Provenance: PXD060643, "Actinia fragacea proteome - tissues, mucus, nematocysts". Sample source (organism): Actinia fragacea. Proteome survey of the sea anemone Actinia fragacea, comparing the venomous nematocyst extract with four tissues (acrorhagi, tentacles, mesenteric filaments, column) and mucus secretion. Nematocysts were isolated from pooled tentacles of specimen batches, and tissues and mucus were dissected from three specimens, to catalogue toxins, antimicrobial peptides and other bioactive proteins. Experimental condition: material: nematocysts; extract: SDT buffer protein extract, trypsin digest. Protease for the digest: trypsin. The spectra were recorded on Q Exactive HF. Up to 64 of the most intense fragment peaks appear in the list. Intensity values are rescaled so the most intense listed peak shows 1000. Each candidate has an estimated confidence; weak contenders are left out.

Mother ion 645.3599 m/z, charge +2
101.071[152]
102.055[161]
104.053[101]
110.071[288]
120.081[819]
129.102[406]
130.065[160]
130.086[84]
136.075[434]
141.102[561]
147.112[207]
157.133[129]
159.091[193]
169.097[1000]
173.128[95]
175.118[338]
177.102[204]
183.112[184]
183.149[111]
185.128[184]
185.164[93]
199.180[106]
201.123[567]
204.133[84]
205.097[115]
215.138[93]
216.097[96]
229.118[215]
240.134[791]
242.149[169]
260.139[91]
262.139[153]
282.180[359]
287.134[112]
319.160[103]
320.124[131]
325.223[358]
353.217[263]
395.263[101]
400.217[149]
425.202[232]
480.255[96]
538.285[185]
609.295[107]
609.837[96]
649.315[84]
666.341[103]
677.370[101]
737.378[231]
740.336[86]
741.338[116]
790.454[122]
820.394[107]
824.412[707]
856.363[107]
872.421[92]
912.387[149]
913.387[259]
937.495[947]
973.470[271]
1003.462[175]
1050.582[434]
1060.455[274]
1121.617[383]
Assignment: APAILSAQLYDK, 99%
Modified residues: none
Elemental formula: C59H96N14O18
Monoisotopic mass: 1288.7027 Da
Precursor error: +2.0 ppm
Explained intensity: 64%
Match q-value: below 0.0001
Protein match: Acetylcholinesterase-like (LOC116305866, A0A6P8J1W5)
Observed mass: 1288.705 Da
Matched peaks: immonium Q = 101.071 | y1-H2O = 129.102 | y1-NH3 = 130.086 | immonium Y = 136.075 | a2 = 141.102 | y1 = 147.112 | int AI-CO = 157.133 | b2 = 169.097 | int LS-CO = 173.128 | int LS-H2O = 183.112 | int AI = 185.128 | int LS = 201.123 | b3 = 240.134 | int QL = 242.149 | y2 = 262.139 | int PAI = 282.180 | int SAQ = 287.134 | a4 = 325.223 | b4 = 353.217 | int PAIL = 395.263 | int LSAQ = 400.217 | y3 = 425.202 | y4 = 538.285 | y11++ = 609.837 | y5-NH3 = 649.315 | y5 = 666.341 | y6 = 737.378 | y7 = 824.412 | y8 = 937.495 | y9 = 1050.582 | y10 = 1121.617